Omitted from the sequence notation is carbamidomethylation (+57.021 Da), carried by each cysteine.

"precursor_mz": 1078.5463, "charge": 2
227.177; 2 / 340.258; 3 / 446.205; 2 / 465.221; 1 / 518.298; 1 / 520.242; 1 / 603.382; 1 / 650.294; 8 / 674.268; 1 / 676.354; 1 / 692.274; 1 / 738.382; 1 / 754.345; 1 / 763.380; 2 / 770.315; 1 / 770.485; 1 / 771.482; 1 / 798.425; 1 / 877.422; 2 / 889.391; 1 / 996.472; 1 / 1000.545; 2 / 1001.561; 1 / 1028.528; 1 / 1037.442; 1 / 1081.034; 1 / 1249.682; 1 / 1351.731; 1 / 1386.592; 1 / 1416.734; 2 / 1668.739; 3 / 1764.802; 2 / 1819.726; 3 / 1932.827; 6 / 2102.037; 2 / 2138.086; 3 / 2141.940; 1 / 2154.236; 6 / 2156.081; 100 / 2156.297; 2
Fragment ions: y6 770.485, y8 1000.545, y11 1351.731, y13++ 798.425, b4 446.205, b6 692.274, b12 1386.592, b6-H2O 674.268, b8-NH3 889.391, parent 2156.081
First choice: TNMVDMITHLDDLQLIQR
Probability correct: 0.90
Competing matches: -
Formula: C91H154N26O30S2
Error: +0.7 ppm
Share of listed intensity explained: 64%
Source protein: B box and SPRY domain-containing protein (Bspry, Q80YW5)
Organism: Mus musculus
Precursor neutral mass: 2155.078 Da
Residues whose order the peaks leave open: T1-V4, T8-L10, L13-R18

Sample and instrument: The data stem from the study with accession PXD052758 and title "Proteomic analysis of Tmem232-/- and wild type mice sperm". Species: Mus musculus. Sample details: material: sperm from caudal epididymis; time: 8 weeks old; multiplexed genotypes: Tmem232 knockout and wild type. Protease used: trypsin. Mass spectrometer used: timsTOF Pro. Note that fragments of known charge are reported as if singly charged.